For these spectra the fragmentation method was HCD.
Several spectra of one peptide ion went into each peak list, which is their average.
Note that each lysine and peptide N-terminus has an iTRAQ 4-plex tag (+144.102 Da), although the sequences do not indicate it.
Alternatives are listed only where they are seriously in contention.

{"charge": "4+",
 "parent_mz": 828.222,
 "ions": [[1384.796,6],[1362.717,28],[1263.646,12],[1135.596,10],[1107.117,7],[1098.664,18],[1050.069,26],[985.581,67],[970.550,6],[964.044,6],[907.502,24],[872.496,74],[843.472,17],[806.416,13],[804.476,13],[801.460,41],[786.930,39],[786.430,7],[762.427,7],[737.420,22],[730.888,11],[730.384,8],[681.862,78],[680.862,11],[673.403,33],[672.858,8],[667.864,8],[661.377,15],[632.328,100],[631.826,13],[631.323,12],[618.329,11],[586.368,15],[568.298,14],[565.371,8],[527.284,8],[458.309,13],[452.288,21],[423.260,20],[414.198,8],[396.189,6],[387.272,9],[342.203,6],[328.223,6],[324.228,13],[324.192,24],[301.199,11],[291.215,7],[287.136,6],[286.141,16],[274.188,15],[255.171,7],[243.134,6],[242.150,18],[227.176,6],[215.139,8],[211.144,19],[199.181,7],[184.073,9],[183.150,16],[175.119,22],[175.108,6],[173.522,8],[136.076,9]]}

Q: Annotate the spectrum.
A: y1 +R (175.119); y2 +V (274.188); y3 +I (387.272); y4 +A (458.309); y5 +Q (586.368); y6 +S (673.403); y7 +Q (801.460); y8 +A (872.496); y9 +L (985.581); y10 +I (1098.664); b3 +EKD (661.377); b4 +T (762.427); b7 +PFE (1135.596); b7²⁺ (568.298); b8 +Q (1263.646); b8²⁺ (632.328); b9 +V (1362.717); b9²⁺ (681.862); b10²⁺ +P (730.384); b11²⁺ +I (786.930); b12²⁺ +L (843.472); b13²⁺ +Q (907.502); b14²⁺ +I (964.044); b16²⁺ +GD (1050.069); b9-H2O²⁺ (672.858); internal PI-CO (183.150); internal IL-CO (199.181); internal PI (211.144); internal IL (227.176); internal LQ (242.150); internal IGD (286.141); internal AQS (287.136); internal PIL (324.228); internal DLI (342.203); internal QIGD (414.198); internal PILQ (452.288); internal PILQI (565.371); b10²⁺ iso1 (730.888)

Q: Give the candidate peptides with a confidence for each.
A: EKDTPFEQVPILQIGDLILAQSQAIVR (confident)